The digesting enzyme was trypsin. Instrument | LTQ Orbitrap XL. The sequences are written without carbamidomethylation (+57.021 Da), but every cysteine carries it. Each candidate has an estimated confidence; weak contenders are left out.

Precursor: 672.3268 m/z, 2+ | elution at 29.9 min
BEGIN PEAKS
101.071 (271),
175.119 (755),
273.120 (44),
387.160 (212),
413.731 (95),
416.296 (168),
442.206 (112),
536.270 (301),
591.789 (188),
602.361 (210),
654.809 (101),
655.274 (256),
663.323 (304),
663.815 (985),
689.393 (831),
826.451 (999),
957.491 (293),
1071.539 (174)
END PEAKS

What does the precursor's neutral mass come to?
Applying (m/z − 1.00728) × 2 yields 1342.639 Da.

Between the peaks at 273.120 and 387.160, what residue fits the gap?
The observed gap, 114.040, agrees with the residue mass of asparagine (N), 114.043.

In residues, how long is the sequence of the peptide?
The peptide has 12 residues.

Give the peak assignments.
m/z 175.119: y1
m/z 416.296: y3
m/z 602.361: y5
m/z 689.393: y6
m/z 826.451: y7
m/z 413.731: y7++
m/z 957.491: y8
m/z 1071.539: y9
m/z 536.270: y9++
m/z 273.120: b3
m/z 387.160: b4
m/z 591.789: y10-NH3++
m/z 663.323: precursor-H2O++
m/z 663.815: precursor-NH3++
m/z 101.071: immonium Q

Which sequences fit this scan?
SGQNMHSGELKR (0.99)